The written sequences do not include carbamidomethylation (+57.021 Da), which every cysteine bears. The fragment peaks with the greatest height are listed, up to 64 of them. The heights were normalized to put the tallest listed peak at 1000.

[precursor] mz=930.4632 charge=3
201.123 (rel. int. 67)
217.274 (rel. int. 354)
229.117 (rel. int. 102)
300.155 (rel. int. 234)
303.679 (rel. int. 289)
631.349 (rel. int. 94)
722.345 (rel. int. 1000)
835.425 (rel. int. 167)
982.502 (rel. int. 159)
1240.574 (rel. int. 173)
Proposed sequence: ALDIAFIEDYSVLVEEFIPGTEYR
ID confidence: 90%
Theoretical neutral mass: 2788.3847 Da
Error: -6.1 ppm
Bonds covered: 6 of 23
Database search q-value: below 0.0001
Protein match: Glutathione biosynthesis bifunctional protein GshAB (gshAB, Q8DW15)
Residues: 551-574
Protein's organism: Streptococcus mutans
Neutral mass: 2788.368 Da
Order not fixed by the main ion series: A1-D3, I4-F6, I7-V14, P19-R24
Fragment annotation:
| m/z | ion |
|---|---|
| 201.123 | internal-LD-CO |
| 229.117 | internal-LD |
| 300.155 | b3 |
| 631.349 | b6 |
| 722.345 | y6 |
| 835.425 | y7 |
| 982.502 | y8 |
| 1240.574 | y10 |

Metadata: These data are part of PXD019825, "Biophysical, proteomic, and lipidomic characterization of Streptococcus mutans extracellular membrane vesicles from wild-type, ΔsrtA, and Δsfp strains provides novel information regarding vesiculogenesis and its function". Biological source: Streptococcus mutans serotype C. Experimental condition: material: cytoplasmic membrane; medium: Terleckyj defined medium; genotype: wild type. Cleaved with trypsin. Acquisition was done on Q Exactive HF.